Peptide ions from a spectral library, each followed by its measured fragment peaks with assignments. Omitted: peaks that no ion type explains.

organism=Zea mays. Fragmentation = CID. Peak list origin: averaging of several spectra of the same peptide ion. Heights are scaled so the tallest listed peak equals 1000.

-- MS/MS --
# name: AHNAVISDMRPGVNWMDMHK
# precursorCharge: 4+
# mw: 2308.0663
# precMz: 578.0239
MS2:
peak 209.098 293 [b2]
peak 284.166 253 [y2]
peak 323.139 377 [b3]
peak 394.175 669 [b4]
peak 415.204 316 [y3]
peak 493.242 1000 [b5]
peak 530.230 827 [y4]
peak 625.299 245 [b12^2+]
peak 661.270 874 [y5]
peak 674.833 236 [b13^2+]
peak 675.333 251 [b13^2+ iso1]
peak 731.852 532 [b14^2+]
peak 751.338 289 [y12^2+]
peak 843.855 263 [y14-17^2+]
peak 847.347 357 [y6]
peak 852.365 500 [y14^2+]
Conf.: 99%

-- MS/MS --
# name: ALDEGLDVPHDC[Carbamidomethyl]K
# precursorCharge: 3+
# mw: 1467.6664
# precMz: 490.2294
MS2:
peak 245.072 70 [int DE]
peak 286.132 55 [int GLD]
peak 300.152 68 [b3]
peak 302.091 194 [int DEG]
peak 307.137 74 [y2]
peak 350.141 91 [int PHD]
peak 378.174 59 [y6^2+]
peak 422.163 141 [y3]
peak 468.198 41 [b5-18]
peak 510.170 51 [int PHDC[Carbamidomethyl]]
peak 520.737 51 [y9^2+]
peak 559.224 263 [y4]
peak 576.250 71 [y10-18^2+]
peak 585.259 76 [y10^2+]
peak 638.264 73 [y5-18]
peak 642.766 145 [y11^2+]
peak 656.273 1000 [y5]
peak 755.339 183 [y6]
peak 852.354 41 [y7-18]
peak 870.361 410 [y7]
peak 983.452 70 [y8]
peak 1040.472 182 [y9]
Conf.: 99%

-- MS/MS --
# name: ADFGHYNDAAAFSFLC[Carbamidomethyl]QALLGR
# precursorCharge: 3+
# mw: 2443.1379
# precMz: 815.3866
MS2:
peak 232.135 164 [y2]
peak 345.217 314 [y3]
peak 458.300 262 [y4]
peak 496.190 150 [b9^2+]
peak 529.337 315 [y5]
peak 531.708 208 [b10^2+]
peak 567.229 275 [b11^2+]
peak 640.761 184 [b12^2+]
peak 656.337 133 [y11^2+]
peak 657.394 337 [y6]
peak 675.271 332 [b13-18^2+]
peak 684.273 188 [b13^2+]
peak 684.778 191 [b13^2+ iso1]
peak 748.803 241 [b14-18^2+]
peak 809.372 135 [p-18^3+]
peak 817.423 1000 [y7]
peak 930.505 543 [y8]
peak 993.912 198 [b18^2+]
peak 1050.451 141 [b19^2+]
peak 1062.415 224 [b10]
peak 1077.572 196 [y9]
peak 1133.450 282 [b11]
peak 1164.603 161 [y10]
Conf.: 99%

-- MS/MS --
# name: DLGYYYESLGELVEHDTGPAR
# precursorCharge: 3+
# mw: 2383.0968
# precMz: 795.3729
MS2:
peak 201.118 93 [a2]
peak 229.114 90 [b2]
peak 286.133 261 [b3]
peak 384.144 74 [int GYY]
peak 421.201 160 [a4]
peak 449.196 269 [b4]
peak 456.166 34 [int YYE]
peak 501.267 71 [y5]
peak 612.256 167 [b5]
peak 616.298 77 [y6]
peak 640.805 259 [y12^2+]
peak 697.346 135 [y13^2+]
peak 740.860 332 [y14^2+]
peak 741.364 359 [y14^2+ iso1]
peak 753.355 113 [y7]
peak 775.315 66 [b6]
peak 789.349 71 [p-18^3+]
peak 805.383 479 [y15^2+]
peak 882.399 130 [y8]
peak 886.913 829 [y16^2+]
peak 904.364 59 [b7]
peak 968.445 1000 [y17^2+]
peak 981.456 81 [y9]
peak 1049.973 142 [y18^2+]
peak 1078.489 324 [y19^2+]
peak 1078.986 517 [y19^2+ iso1]
peak 1094.535 38 [y10]
peak 1280.610 42 [y12]
Conf.: 99%

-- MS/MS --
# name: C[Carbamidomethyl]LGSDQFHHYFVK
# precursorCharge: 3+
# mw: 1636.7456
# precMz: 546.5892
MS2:
peak 246.125 315 [a2]
peak 274.126 117 [b2]
peak 393.241 100 [y3]
peak 540.571 116 [p-18^3+]
peak 550.238 113 [int QFHH]
peak 553.267 122 [y8^2+]
peak 556.305 219 [y4]
peak 610.791 109 [y9^2+]
peak 611.294 126 [y9^2+ iso1]
peak 673.793 104 [y11-18^2+]
peak 674.301 156 [y11-17^2+]
peak 682.811 1000 [y11^2+]
peak 693.360 295 [y5]
peak 739.357 174 [y12^2+]
peak 739.849 108 [y12^2+ iso1]
peak 830.426 502 [y6]
Conf.: 99%